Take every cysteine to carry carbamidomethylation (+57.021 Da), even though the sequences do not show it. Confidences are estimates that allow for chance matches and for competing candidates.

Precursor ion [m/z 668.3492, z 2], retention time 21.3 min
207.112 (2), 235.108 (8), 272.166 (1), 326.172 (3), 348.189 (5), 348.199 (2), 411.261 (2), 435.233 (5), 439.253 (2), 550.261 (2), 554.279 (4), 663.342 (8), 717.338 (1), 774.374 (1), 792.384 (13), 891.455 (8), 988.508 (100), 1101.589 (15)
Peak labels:
- y3 +YPR, 435.233
- y4 +D, 550.261
- y5 +L, 663.342
- y6 +E, 792.384
- y7 +V, 891.455
- y8 +P, 988.508
- y9 +I, 1101.589
- b2 +SF, 235.108
- b3 +I, 348.189
- y6-H2O, 774.374
- a2, 207.112
- internal-PVE, 326.172
- internal-IPVE, 439.253
- internal-PVELD, 554.279
- internal-PVELDY, 717.338
Proposed peptide: SFIPVELDYPR (0.99)
Molecular formula: C63H94N14O18; Theoretical neutral mass: 1334.6871 Da; Precursor mass error: -2.4 ppm; Share of listed intensity explained: 97%; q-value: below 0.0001; Protein match: Thioredoxin domain-containing protein (Amuc_1484, B2UL33); Location: 74-84; Measured neutral mass: 1334.684 Da

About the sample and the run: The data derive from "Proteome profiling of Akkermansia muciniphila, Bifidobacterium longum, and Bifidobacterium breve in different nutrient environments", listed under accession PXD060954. Organism: Akkermansia muciniphila ATCC BAA-835. Sample details: strain: ATCC BAA-835; treatment: monoculture; medium: BHI base medium; material: cell pellet; time: 24 h. The peptides come from proteins digested with trypsin. The instrument was timsTOF Pro.